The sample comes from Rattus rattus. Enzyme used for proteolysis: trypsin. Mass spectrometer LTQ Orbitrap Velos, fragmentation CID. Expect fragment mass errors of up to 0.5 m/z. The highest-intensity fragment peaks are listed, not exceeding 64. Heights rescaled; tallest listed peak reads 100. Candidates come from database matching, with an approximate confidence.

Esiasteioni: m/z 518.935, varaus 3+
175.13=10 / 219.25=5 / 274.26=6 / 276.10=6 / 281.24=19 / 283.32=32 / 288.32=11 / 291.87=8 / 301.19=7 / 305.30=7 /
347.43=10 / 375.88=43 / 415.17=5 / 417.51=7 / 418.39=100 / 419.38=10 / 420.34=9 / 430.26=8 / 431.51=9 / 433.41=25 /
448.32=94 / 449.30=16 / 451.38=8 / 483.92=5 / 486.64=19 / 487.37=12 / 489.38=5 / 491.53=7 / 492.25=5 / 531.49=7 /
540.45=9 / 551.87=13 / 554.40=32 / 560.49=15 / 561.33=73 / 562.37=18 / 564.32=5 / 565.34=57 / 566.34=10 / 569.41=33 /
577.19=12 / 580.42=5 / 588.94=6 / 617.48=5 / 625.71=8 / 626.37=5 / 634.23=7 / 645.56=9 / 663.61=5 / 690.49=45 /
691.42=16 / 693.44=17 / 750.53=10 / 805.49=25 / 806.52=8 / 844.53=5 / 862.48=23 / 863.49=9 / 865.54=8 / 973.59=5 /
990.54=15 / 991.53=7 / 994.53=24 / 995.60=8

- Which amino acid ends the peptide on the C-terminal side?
  R, that is, arginine.

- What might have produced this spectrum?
  1) [iTRAQ8plex]-LM[Oxidation]QGDEIC[Carbamidomethyl]LR (prob. 99%)

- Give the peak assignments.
  418.39 → b1
448.32 → y3
561.33 → y4
565.34 → b2
690.49 → y5
375.88 → b4^2
569.41 → y9^2
283.32 → b2^2
554.40 → b7^2
433.41 → b5^2
805.49 → y6
994.53 → b6
862.48 → y7
281.24 → y4^2
562.37 → y4 iso1
693.44 → b3
449.30 → y3 iso1
691.42 → y5 iso1
560.49 → y9-H2O^2
990.54 → y8
288.32 → y2
419.38 → b1 iso1
347.43 → b3^2
750.53 → b4
175.13 → y1
566.34 → b2 iso1
863.49 → y7 iso1
995.60 → b6 iso1
865.54 → b5
806.52 → y6 iso1
430.26 → y3-H2O
991.53 → y8 iso1
973.59 → y8-NH3
844.53 → y7-H2O

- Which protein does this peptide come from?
  Regulator of nonsense transcripts 1 (Upf1, A0A0U1RS25, Rattus norvegicus), residues 362 to 371.

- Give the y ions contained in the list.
  y1, y2, y3, y4, y5, y6, y7, y8 and y9.

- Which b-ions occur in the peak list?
  b1, b2, b3, b4, b5, b6 and b7.